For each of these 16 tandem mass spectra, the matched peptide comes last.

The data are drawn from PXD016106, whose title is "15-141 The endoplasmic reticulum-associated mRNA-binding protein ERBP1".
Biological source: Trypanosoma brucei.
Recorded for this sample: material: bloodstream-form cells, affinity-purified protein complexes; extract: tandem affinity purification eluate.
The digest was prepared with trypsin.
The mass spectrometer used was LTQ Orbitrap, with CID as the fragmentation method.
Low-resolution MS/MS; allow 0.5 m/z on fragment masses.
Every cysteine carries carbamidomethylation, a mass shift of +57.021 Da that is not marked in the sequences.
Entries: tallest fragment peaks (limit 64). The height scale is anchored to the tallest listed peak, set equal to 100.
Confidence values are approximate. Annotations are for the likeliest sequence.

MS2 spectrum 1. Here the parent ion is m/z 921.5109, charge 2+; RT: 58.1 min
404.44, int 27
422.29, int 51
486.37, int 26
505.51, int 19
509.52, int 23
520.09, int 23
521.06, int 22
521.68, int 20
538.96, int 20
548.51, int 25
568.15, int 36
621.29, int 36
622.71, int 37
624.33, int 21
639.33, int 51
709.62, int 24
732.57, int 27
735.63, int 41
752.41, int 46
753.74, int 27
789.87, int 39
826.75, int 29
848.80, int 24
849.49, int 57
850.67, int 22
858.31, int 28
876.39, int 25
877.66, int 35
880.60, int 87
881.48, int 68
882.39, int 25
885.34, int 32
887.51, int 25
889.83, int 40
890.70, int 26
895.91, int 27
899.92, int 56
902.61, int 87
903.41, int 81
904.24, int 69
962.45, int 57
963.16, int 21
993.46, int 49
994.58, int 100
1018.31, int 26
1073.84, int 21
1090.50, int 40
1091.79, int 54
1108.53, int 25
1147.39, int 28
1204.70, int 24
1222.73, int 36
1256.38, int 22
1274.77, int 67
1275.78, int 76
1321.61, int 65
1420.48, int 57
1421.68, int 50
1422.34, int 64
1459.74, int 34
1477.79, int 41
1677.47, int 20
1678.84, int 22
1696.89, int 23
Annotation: 422.29: y4+, 849.49: y8+, 962.45: y9+, 1090.50: y10+, 1274.77: y12+, 568.15: b6+, 639.33: b7+, 752.41: b8+, 880.60: b9+, 993.46: b10+, 1222.73: b12+, 1321.61: b13+, 1477.79: b15+, 621.29: b7-H2O+, 1204.70: b12-H2O+, 1459.74: b15-H2O+, 1678.84: b17-NH3+
Possible identities:
  AALQAIALQLNDVVGSMK [firm]
Error: -0.4 ppm | Order not fixed by the main ion series: A1-I6, N11-D12, S16-K18

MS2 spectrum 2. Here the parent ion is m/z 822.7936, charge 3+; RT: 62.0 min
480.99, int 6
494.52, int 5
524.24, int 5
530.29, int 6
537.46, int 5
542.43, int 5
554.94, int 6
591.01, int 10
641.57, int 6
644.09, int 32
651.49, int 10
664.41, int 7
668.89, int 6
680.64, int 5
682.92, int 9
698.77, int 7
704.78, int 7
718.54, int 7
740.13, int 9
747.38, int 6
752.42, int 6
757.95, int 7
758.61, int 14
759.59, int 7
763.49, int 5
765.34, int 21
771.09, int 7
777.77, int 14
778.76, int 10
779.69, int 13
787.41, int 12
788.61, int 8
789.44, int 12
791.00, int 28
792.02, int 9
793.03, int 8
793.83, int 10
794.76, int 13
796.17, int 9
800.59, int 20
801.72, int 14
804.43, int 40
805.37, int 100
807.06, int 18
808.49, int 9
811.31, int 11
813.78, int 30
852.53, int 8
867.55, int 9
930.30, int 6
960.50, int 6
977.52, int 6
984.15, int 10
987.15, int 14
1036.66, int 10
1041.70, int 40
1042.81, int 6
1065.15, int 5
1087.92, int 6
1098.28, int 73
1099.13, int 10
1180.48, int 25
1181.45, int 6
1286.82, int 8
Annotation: 664.41: y6+, 763.49: y7+, 1286.82: y12+, 644.09: y12++, 800.59: y15++, 867.55: b8+, 1180.48: b11+, 591.01: b11++, 852.53: b16++, 987.15: b19++, 1036.66: b20++, 1065.15: b21++, 1181.45: b11+ isotope
Possible identities:
  EVVEPVTILEAPPMVVVGIVGYR [good]
Error: -0.6 ppm | Order not fixed by the main ion series: E1-I8, L9-A11, P12-V16, G18-I19, Y22-R23

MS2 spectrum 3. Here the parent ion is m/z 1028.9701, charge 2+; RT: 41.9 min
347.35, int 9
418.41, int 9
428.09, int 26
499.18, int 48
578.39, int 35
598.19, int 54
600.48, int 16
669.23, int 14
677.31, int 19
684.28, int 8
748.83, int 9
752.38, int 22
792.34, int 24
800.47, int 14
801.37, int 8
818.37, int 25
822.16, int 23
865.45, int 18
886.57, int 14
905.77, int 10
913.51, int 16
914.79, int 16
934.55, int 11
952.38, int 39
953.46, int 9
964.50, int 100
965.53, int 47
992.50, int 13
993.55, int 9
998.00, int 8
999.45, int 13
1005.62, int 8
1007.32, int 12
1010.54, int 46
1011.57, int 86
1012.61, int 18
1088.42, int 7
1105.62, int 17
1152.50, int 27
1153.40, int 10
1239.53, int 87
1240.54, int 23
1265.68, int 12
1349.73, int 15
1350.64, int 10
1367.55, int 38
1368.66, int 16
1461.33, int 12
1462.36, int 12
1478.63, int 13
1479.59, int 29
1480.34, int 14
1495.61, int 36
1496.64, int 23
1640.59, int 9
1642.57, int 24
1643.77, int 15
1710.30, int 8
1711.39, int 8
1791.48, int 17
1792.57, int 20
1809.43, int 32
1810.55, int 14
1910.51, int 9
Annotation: 347.35: y3+, 418.41: y4+, 578.39: y5+, 677.31: y6+, 792.34: y7+, 952.38: y8+, 1152.50: y10+, 1239.53: y11+, 1367.55: y12+, 684.28: y12++, 1495.61: y13+, 1642.57: y14+, 822.16: y14++, 914.79: y16++, 818.37: b7+, 1105.62: b10+, 1479.59: b13+, 1478.63: y13-NH3+, 800.47: b7-H2O+, 1088.42: b10-NH3+, 953.46: y8+ isotope, 1153.40: y10+ isotope, 1240.54: y11+ isotope, 1368.66: y12+ isotope, 1496.64: y13+ isotope
Possible identities:
  IDSVFQQSEACDVCAVTK [firm]
Error: +0.7 ppm | Order not fixed by the main ion series: I1-D2, S3-V4, E9-A10, V16-K18

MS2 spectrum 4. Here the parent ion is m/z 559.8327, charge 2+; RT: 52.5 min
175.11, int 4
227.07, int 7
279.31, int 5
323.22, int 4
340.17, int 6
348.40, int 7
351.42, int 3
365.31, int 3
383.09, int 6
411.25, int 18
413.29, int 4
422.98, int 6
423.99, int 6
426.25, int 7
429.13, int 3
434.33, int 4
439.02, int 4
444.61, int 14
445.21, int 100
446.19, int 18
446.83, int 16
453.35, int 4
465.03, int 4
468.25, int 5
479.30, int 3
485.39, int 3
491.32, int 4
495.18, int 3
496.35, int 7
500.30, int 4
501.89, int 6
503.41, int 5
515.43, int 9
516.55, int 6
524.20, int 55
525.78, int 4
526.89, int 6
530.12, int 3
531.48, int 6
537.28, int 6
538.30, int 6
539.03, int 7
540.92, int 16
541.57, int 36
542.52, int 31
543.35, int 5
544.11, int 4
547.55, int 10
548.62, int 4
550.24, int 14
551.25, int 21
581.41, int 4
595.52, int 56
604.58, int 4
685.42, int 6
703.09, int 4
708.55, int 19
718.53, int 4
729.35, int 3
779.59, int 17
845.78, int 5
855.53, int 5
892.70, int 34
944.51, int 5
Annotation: 595.52: y5+, 708.55: y6+, 779.59: y7+, 892.70: y8+, 446.83: y8++, 411.25: b4+, 551.25: prec-H2O++
Possible identities:
  LLLALGDFTR [firm]
Error: +1.2 ppm | Order not fixed by the main ion series: G6-R10

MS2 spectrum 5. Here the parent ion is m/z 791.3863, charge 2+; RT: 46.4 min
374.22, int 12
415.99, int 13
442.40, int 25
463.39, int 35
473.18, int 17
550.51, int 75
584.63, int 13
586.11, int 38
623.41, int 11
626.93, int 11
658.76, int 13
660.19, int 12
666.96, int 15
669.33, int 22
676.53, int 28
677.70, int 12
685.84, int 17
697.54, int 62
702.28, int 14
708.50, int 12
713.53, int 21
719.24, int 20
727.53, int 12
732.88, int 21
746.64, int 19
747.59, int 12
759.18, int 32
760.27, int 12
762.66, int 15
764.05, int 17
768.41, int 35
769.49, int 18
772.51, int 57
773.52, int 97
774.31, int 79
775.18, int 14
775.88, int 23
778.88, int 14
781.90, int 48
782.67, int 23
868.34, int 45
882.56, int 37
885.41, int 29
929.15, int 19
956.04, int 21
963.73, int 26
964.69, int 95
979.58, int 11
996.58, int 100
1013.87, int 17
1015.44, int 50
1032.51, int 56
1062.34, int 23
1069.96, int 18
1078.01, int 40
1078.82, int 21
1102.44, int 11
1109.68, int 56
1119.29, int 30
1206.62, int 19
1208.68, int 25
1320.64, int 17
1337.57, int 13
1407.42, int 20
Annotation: 463.39: y4+, 550.51: y5+, 697.54: y6+, 768.41: y7+, 882.56: y8+, 996.58: y9+, 1109.68: y10+, 1208.68: y11+, 1337.57: y12+, 669.33: y12++, 374.22: b3+, 473.18: b4+, 885.41: b8+, 1032.51: b9+, 1206.62: b11+, 1320.64: b12+, 979.58: y9-NH3+, 769.49: y7+ isotope
Possible identities:
  MLEVLNNAFSSNSR [firm]
Error: -2.3 ppm | Order not fixed by the main ion series: M1-L2, S13-R14

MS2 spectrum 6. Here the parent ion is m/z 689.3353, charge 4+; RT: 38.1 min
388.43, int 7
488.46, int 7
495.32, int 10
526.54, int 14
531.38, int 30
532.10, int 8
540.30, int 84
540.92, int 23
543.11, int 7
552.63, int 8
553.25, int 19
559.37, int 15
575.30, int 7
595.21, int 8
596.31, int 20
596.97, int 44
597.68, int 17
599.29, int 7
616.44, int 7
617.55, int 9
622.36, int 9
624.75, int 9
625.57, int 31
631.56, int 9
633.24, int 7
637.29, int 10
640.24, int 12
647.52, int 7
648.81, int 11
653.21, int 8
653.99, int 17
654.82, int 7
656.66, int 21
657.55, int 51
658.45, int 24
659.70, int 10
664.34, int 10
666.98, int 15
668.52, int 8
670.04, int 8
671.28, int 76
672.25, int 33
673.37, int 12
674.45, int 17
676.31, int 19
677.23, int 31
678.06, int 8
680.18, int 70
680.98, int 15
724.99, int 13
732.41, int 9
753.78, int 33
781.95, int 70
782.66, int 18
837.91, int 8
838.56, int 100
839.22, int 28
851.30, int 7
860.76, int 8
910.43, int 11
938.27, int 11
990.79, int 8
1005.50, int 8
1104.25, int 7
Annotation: 647.52: y6+, 724.99: y15++, 753.78: y16++, 781.95: y17++, 838.56: y18++, 732.41: b7+, 540.30: b10++, 625.57: b12++, 653.99: b13++, 596.97: b11++ or y19+++
Possible identities:
  GTHEHGLM[Oxidation]SIIGGGDSASAAELSGEAKR [good]
Error: +3.0 ppm | Order not fixed by the main ion series: G1-L7, M8-I10, G14-L22, S23-R28

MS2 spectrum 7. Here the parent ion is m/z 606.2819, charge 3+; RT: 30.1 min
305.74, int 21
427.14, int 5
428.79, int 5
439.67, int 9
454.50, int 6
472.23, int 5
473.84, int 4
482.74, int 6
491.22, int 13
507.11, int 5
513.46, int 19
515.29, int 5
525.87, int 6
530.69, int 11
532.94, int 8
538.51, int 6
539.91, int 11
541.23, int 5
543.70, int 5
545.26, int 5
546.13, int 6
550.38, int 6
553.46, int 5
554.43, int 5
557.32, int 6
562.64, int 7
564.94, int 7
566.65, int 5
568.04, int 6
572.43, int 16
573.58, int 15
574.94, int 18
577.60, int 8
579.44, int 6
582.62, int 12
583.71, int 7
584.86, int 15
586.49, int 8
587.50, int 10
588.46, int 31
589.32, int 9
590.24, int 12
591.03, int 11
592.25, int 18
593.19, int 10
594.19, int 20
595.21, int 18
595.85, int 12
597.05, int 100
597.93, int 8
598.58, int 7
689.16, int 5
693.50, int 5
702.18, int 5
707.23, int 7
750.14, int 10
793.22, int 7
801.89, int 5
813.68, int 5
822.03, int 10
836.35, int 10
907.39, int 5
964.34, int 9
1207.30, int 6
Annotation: 513.46: y4+, 305.74: y5++, 491.22: y9++, 564.94: y10++, 801.89: y14++, 836.35: b7+, 907.39: b8+, 454.50: b8++, 964.34: b9+, 539.91: b10++, 822.03: b15++, 530.69: b10-H2O++, 590.24: a5+
Possible identities:
  VDDKCAM[Oxidation]AGNEPPLQR [firm]
Error: -0.3 ppm | Order not fixed by the main ion series: V1-D2, D3-A6, P13-Q15

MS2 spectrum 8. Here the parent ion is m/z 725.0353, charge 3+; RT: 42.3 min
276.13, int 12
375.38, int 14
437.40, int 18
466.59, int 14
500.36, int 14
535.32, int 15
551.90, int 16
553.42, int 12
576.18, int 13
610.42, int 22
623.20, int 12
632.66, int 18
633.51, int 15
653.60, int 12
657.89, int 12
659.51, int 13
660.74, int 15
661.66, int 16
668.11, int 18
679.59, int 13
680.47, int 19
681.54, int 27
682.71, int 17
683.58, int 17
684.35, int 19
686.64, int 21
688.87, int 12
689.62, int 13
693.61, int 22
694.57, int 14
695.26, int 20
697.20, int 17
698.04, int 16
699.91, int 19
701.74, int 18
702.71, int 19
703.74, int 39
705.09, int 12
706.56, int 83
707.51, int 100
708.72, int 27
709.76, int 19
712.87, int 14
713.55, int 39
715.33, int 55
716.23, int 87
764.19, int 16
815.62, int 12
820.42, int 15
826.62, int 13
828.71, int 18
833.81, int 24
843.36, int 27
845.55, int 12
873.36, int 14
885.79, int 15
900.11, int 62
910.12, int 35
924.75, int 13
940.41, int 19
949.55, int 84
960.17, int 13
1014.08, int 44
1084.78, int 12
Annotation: 276.13: y2+, 375.38: y3+, 845.55: y7+, 623.20: y11++, 715.33: b13++, 843.36: b15++, 900.11: b16++, 949.55: b17++, 1014.08: b18++, 706.56: b13-H2O++
Possible identities:
  NAQQVM[Oxidation]LQAQEATQQLVEK [good]
Error: -0.2 ppm | Order not fixed by the main ion series: N1-Q8, A9-A12

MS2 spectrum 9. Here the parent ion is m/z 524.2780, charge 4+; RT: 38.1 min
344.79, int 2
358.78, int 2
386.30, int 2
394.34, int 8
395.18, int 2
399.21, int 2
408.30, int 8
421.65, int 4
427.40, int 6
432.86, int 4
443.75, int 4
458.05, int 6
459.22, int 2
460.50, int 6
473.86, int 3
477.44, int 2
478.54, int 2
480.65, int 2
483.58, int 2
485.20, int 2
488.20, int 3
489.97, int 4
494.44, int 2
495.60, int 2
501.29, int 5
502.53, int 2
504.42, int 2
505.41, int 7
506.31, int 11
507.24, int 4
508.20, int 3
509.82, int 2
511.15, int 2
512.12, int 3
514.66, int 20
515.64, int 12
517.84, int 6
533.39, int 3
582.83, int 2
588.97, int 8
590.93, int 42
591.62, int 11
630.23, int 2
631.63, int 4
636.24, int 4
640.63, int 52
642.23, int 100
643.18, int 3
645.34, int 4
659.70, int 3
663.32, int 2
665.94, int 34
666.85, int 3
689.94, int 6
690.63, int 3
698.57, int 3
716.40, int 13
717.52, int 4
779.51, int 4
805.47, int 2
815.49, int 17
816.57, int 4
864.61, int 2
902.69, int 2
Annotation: 590.93: y11++, 640.63: y12++, 642.23: y18+++, 665.94: y19+++, 645.34: b6+, 716.40: b7+, 815.49: b8+, 506.31: b10-H2O++, 717.52: b7+ isotope, 816.57: b8+ isotope
Possible identities:
  VACKEGAVVDSSTSAFKIPK [firm]
Error: +0.1 ppm | Order not fixed by the main ion series: C3-G6, D10-K20

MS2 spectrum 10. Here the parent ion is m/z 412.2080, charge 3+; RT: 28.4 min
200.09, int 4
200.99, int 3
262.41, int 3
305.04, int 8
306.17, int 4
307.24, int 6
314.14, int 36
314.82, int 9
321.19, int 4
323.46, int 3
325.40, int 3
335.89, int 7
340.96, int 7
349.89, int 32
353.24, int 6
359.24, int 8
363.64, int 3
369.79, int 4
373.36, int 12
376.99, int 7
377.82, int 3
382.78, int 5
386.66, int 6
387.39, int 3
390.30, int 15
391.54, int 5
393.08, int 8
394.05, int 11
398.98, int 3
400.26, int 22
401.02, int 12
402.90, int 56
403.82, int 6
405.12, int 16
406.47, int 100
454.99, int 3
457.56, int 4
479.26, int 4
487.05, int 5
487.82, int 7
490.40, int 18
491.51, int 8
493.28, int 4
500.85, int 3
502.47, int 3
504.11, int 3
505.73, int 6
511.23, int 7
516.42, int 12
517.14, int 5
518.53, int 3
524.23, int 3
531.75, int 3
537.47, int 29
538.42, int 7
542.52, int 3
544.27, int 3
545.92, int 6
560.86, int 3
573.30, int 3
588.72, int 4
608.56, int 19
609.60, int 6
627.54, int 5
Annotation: 390.30: y3+, 537.47: y4+, 608.56: y5+, 305.04: y5++, 490.40: b4+, 627.54: b5+, 314.14: b5++, 349.89: b6++, 373.36: y6++ or y3-NH3+, 406.47: prec-H2O+++, 491.51: b4+ isotope, 538.42: y4+ isotope, 609.60: y5+ isotope
Possible identities:
  RAFDHAFQSR [good]
Error: +1.5 ppm | Order not fixed by the main ion series: R1-D4, Q8-R10

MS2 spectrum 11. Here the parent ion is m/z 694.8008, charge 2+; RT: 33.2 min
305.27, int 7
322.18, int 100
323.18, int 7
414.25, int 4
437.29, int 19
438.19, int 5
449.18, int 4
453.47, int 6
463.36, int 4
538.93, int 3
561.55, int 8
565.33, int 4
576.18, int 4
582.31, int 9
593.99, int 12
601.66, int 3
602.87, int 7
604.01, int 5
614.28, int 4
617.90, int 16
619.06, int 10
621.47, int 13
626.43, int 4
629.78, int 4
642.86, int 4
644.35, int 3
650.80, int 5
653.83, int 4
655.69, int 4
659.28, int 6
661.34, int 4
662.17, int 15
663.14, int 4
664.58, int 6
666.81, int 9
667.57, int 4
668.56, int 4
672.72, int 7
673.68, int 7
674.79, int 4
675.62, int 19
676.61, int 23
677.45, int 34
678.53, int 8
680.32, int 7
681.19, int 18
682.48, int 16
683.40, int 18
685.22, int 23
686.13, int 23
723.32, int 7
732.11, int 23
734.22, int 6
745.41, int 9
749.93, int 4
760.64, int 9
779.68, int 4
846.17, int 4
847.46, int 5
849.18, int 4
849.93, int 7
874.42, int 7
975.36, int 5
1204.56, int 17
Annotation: 582.31: y4+, 745.41: y5+, 874.42: y6+, 975.36: y7+, 1204.56: y9+, 602.87: y9++, 414.25: b4+, 644.35: b6+, 565.33: y4-NH3+, 593.99: y9-H2O++, 626.43: b6-H2O+
Possible identities:
  AINDTEYEYDR [firm]
Error: -1.5 ppm | Order not fixed by the main ion series: A1-I2, N3-D4, E8-R11

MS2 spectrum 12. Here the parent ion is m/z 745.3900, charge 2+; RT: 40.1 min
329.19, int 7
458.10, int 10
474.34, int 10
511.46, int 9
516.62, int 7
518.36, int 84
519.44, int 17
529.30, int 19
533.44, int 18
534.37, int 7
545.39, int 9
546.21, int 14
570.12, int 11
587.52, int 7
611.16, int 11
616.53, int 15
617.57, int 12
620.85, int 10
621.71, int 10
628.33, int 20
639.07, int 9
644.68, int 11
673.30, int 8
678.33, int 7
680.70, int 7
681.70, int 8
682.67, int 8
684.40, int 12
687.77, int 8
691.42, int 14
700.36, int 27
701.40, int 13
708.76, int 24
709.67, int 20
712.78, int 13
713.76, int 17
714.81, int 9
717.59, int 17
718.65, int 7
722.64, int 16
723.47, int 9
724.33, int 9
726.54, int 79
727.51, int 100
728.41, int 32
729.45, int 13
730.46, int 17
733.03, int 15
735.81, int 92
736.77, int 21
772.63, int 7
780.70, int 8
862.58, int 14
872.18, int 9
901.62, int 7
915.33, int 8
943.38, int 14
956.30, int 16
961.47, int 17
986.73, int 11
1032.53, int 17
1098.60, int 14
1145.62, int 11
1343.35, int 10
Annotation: 474.34: y4+, 862.58: y8+, 961.47: y9+, 1032.53: y10+, 1145.62: y11+, 458.10: b4+, 529.30: b5+, 628.33: b6+, 915.33: b9+
Possible identities:
  SEQLAVDTATEVVK [firm]
Error: -1.1 ppm | Order not fixed by the main ion series: S1-Q3, D7-A9, E11-K14

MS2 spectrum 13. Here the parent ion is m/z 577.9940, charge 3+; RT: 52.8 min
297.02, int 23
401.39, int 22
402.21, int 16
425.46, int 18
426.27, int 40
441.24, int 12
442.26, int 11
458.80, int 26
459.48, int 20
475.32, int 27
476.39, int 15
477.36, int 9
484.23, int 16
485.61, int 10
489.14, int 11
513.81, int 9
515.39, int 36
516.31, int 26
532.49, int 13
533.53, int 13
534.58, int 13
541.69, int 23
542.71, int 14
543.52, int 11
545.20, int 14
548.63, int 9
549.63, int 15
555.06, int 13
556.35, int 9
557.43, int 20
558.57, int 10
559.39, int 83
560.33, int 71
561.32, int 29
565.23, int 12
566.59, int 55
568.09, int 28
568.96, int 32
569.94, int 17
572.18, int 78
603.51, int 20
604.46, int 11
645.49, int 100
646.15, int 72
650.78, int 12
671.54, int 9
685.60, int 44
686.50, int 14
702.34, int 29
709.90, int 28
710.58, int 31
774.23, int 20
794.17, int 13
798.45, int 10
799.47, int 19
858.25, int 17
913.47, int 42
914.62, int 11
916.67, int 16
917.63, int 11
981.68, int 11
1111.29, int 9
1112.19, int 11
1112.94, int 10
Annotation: 475.32: y4+, 603.51: y5+, 702.34: y6+, 401.39: y7++, 916.67: y8+, 458.80: y8++, 515.39: y9++, 645.49: y11++, 709.90: y12++, 774.23: y14++, 565.23: b11++, 426.27: b5-NH3+, 604.46: y5+ isotope, 917.63: y8+ isotope
Possible identities:
  QGGAEFLLDVVKTNLK [firm]
Error: +2.0 ppm | Order not fixed by the main ion series: Q1-G2, G3-A4, F6-L7, T13-K16

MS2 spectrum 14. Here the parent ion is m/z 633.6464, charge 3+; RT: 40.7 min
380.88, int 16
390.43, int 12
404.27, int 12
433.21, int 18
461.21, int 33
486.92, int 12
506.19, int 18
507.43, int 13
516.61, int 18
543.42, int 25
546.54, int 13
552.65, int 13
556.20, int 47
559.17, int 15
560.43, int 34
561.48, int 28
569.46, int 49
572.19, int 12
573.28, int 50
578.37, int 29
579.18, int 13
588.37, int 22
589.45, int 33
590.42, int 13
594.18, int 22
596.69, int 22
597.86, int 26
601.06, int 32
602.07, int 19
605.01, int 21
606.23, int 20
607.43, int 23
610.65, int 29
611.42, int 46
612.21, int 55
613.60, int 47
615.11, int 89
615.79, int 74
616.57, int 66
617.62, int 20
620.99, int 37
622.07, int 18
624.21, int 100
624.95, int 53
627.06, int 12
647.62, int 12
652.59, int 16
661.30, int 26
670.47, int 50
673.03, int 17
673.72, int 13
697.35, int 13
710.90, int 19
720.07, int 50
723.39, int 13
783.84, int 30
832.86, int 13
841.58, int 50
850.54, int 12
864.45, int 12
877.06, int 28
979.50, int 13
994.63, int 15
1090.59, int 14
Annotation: 461.21: y3+, 560.43: y4+, 615.79: y11++, 578.37: b12++, 613.60: b13++, 720.07: b15++, 877.06: b17++, 543.42: y4-NH3+, 605.01: b13-H2O++ or y17+++, 670.47: b7+ or b14++, 783.84: y14++ or b16++
Possible identities:
  STGSHLSPASDDALVQWK [good]
Error: +0.2 ppm | Order not fixed by the main ion series: S1-S7, P8-D12, Q16-W17

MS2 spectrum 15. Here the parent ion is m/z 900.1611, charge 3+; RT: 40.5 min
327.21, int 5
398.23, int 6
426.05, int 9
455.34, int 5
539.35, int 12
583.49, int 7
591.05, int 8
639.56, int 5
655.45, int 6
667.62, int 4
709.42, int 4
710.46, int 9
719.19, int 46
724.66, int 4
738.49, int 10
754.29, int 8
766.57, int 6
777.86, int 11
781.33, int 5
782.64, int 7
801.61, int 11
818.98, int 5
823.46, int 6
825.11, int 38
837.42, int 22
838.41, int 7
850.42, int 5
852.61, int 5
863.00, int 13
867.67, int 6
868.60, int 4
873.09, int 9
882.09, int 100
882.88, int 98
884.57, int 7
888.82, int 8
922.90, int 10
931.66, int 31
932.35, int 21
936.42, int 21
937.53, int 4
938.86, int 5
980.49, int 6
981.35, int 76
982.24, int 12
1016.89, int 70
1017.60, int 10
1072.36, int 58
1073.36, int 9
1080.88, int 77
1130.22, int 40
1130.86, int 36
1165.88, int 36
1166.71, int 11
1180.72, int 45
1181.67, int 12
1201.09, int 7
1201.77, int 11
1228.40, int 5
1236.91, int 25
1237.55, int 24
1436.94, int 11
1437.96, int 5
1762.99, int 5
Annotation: 1180.72: y12+, 1436.94: y14+, 719.19: y14++, 1762.99: y18+, 882.09: y18++, 931.66: y19++, 981.35: y20++, 1016.89: y21++, 1080.88: y22++, 1130.22: y23++, 1165.88: y24++, 777.86: y24+++, 1201.09: y25++, 1236.91: y26++, 825.11: y26+++, 539.35: b6+, 667.62: b7+, 738.49: b8+, 837.42: b9+, 936.42: b10+, 873.09: y18-H2O++, 922.90: y19-NH3++ or y19-H2O++, 838.41: b9+ isotope, 937.53: b10+ isotope, 1181.67: y12+ isotope, 1437.96: y14+ isotope
Possible identities:
  ILAAAVQAVVPGGDKKPSTLSSSSSATR [good]
Error: -1.7 ppm | Order not fixed by the main ion series: P11-D14, P17-R28

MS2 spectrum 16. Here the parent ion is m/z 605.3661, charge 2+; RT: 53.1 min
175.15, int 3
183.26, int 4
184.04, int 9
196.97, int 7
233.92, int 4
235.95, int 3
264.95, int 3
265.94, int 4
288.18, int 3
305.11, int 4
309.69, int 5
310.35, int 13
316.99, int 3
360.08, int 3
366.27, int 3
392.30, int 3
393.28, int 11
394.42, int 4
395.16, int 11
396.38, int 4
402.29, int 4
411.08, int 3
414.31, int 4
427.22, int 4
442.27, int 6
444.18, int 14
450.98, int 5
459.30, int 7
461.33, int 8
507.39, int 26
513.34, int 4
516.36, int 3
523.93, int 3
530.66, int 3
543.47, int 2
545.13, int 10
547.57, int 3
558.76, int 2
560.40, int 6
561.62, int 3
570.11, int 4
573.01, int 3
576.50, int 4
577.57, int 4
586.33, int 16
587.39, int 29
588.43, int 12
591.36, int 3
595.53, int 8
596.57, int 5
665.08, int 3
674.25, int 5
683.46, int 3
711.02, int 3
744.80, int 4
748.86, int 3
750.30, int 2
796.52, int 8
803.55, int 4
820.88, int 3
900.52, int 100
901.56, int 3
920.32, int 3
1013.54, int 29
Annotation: 414.31: y4+, 674.25: y6+, 803.55: y7+, 900.52: y8+, 1013.54: y9+, 507.39: y9++, 196.97: b2+, 310.35: b3+, 683.46: b6+, 796.52: b7+, 393.28: y7-H2O++, 901.56: y8+ isotope
Possible identities:
  PVLPEFIPLGK [firm]
Error: +0.6 ppm | Order not fixed by the main ion series: P1-V2, P8-K11